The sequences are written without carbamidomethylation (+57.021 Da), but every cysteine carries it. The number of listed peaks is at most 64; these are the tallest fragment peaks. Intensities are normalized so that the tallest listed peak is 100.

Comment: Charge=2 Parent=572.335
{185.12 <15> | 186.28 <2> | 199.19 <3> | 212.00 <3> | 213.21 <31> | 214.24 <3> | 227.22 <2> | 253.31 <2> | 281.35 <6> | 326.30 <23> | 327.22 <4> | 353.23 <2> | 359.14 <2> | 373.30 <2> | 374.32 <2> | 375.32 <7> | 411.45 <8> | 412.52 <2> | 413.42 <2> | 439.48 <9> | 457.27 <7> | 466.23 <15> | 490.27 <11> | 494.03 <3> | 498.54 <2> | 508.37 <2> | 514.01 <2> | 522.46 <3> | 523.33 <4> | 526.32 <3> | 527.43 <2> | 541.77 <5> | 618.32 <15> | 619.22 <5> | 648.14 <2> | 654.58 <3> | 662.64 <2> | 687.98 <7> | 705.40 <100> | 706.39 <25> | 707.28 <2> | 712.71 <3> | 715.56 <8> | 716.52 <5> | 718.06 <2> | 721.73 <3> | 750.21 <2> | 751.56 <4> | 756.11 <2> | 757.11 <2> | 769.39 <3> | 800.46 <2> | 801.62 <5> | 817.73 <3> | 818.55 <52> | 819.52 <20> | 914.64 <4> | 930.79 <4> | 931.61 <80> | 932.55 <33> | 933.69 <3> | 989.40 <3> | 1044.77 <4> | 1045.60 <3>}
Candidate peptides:
1. VLLLSQDYGK[Label:13C(6)15N(2)], 0.99
Molecular formula: C46[13C]6H86N10[15N]2O16
Theoretical neutral mass: 1142.6427 Da
Bonds covered: 7 of 9
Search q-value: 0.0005
From protein: Spectrin beta chain, non-erythrocytic 1 (Sptbn1, Q62261)
Measured neutral mass: 1142.655 Da
Residues the ladder does not order: Y8-K10
Identified fragments:
ion	m/z
a2+	185.12
b2+	213.21
b3+	326.30
y6++	353.23
y3+	375.32
a4+	411.45
b4+	439.48
y8++	466.23
y4+	490.27
b5-H2O+	508.37
b5+	526.32
y5+	618.32
y5+ iso1	619.22
b6+	654.58
y6+	705.40
y6+ iso1	706.39
b7-H2O+	751.56
y7-H2O+	800.46
y7+	818.55
y7+ iso1	819.52
y8+	931.61
y9+	1044.77
y9+ iso1	1045.60

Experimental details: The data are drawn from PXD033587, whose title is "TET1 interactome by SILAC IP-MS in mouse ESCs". organism=Mus musculus. The study asks whether TET1 has catalytic activity-independent functions at bivalent genes in mouse embryonic stem cells by mapping its protein interactome. FLAG-tagged TET1 immunoprecipitates were compared with empty-vector immunoprecipitates by SILAC, in two label-swapped biological replicates. Recorded for this sample: material: embryonic stem cells; silac mix: empty vector IP (light) vs Tet1 FLAG IP (heavy). Protease: trypsin. Data were collected with CID fragmentation on LTQ Orbitrap Velos. Fragment m/z values are accurate only to about 0.5.